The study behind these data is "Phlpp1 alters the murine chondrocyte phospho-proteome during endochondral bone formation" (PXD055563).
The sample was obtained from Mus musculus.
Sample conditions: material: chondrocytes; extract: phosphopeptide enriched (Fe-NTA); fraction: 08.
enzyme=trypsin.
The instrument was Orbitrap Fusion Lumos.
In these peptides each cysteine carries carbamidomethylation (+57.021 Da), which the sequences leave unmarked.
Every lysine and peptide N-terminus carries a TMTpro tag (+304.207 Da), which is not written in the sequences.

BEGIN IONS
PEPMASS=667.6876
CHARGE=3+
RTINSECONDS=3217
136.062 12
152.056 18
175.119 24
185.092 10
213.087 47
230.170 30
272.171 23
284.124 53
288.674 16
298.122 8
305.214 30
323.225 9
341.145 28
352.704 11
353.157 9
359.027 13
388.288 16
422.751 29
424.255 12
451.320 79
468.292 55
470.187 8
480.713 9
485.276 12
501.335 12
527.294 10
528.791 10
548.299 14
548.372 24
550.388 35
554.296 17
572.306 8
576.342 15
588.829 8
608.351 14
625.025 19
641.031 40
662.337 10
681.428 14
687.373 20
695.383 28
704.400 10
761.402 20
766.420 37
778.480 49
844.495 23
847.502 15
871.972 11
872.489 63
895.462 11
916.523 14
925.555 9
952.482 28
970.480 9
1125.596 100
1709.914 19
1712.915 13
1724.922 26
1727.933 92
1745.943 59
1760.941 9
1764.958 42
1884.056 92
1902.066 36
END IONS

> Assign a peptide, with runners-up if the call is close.
RDQPAPSS[Phospho]PMVK, 0.99

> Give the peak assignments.
mz,ion
451.32,y1
550.39,y2
681.43,y3
778.48,y4
576.34,b2
288.67,b2^2+
704.40,b3
352.70,b3^2+
872.49,b5
485.28,b6^2+
528.79,b7^2+
847.50,y5-H3PO4
424.26,y5-H3PO4^2+
687.37,b3-NH3
1125.60,b8-H3PO4
844.50,a5
341.15,internal DQP
305.21,whole tag

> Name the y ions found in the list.
y1, y2, y3 and y4.

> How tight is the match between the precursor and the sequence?
A theoretical m/z of 667.6877 puts the error at -0.1 ppm.